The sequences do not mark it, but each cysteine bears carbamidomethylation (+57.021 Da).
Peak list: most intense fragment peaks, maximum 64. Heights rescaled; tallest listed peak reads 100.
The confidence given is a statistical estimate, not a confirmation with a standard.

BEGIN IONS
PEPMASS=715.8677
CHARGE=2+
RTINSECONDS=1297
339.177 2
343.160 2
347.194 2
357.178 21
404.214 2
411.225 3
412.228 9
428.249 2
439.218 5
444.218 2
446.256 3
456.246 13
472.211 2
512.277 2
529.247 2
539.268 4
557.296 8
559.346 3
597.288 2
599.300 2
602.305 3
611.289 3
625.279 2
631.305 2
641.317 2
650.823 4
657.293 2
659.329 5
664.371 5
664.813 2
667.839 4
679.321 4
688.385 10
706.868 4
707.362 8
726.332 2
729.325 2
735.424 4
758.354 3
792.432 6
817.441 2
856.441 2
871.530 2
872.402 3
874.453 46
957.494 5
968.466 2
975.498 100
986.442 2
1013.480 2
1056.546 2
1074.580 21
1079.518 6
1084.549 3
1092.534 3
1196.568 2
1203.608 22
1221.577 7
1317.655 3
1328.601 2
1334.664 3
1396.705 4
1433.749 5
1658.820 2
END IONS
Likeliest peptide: LNEVTGEEIVEAK (99%)
Chemical formula: C61H103N15O24
Calculated mass: 1429.7300 Da
Precursor error: -6.4 ppm
Matched intensity: 74%
Cleavages seen: 10 of 12
Order not shown by the fragments: E11-K13
Fragment assignments: 347.194 -> y3, 446.256 -> y4, 559.346 -> y5, 688.385 -> y6, 817.441 -> y7, 874.453 -> y8, 975.498 -> y9, 1074.580 -> y10, 1203.608 -> y11, 602.305 -> y11 2+, 1317.655 -> y12, 659.329 -> y12 2+, 357.178 -> b3, 456.246 -> b4, 557.296 -> b5, 872.402 -> b8, 1084.549 -> b10, 428.249 -> y4-H2O, 856.441 -> y8-H2O, 957.494 -> y9-H2O, 1056.546 -> y10-H2O, 650.823 -> y12-NH3 2+, 439.218 -> b4-NH3, 597.288 -> b6-NH3, 726.332 -> b7-NH3, 968.466 -> b9-NH3, 1196.568 -> b11-NH3, 706.868 -> parent-H2O 2+, 707.362 -> parent-NH3 2+, 343.160 -> internal-NEV

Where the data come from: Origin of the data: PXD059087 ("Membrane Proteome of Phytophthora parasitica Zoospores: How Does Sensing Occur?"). The sample is from Phytophthora nicotianae. Experimental condition: material: zoospore cell body membrane fraction; time: zoospore stage; medium: V8 liquid medium, then 2% water agar for 7 days, zoospores released in water; extract: membrane-enriched (Mem-PER), SDS-PAGE gel band in-gel tryptic digest. Enzyme: trypsin. Recorded on timsTOF Pro.